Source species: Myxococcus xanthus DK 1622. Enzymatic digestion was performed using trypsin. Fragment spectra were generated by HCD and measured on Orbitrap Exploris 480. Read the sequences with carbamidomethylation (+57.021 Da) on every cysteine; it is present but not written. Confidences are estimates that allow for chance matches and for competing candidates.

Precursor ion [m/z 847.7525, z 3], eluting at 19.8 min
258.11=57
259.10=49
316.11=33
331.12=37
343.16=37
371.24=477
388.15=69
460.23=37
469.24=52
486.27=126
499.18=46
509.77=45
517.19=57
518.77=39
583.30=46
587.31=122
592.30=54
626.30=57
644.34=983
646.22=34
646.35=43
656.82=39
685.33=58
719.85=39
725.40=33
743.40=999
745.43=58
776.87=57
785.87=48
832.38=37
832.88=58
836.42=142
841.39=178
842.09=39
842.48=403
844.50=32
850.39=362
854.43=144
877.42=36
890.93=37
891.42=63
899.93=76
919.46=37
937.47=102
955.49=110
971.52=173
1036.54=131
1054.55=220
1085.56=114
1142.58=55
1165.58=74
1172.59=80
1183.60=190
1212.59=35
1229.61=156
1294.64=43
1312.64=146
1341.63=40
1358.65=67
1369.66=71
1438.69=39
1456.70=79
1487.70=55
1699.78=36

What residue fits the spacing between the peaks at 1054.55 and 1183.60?
The spacing of 129.05 matches glutamate (E), whose residue mass is 129.04.

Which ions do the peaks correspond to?
371.24: y3, 486.27: y4, 587.31: y5, 644.34: y6, 743.40: y7, 842.48: y8, 971.52: y9, 1085.56: y10, 1172.59: y11, 1229.61: y12, 1358.65: y13, 1487.70: y14, 1142.58: y21^2, 258.11: b2, 854.43: b7, 955.49: b8, 1054.55: b9, 1183.60: b10, 592.30: b10^2, 1312.64: b11, 656.82: b11^2, 1369.66: b12, 685.33: b12^2, 1456.70: b13, 785.87: b14^2, 1699.78: b15, 850.39: b15^2, 899.93: b16^2, 469.24: y4-NH3, 725.40: y7-H2O, 1212.59: y12-NH3, 1341.63: y13-NH3, 836.42: b7-H2O, 937.47: b8-H2O, 1036.54: b9-H2O, 518.77: b9-H2O^2, 1165.58: b10-H2O, 583.30: b10-H2O^2, 1294.64: b11-H2O, 1438.69: b13-H2O, 719.85: b13-H2O^2, 776.87: b14-H2O^2, 841.39: b15-H2O^2, 890.93: b16-H2O^2, 891.42: b16-NH3^2, 316.11: int. EEG, 331.12: int. SNE, 343.16: int. NEV, 388.15: int. EGSN

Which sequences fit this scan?
1. EQTERPITVEEGSNEVVGTDPVR | near certain, 99%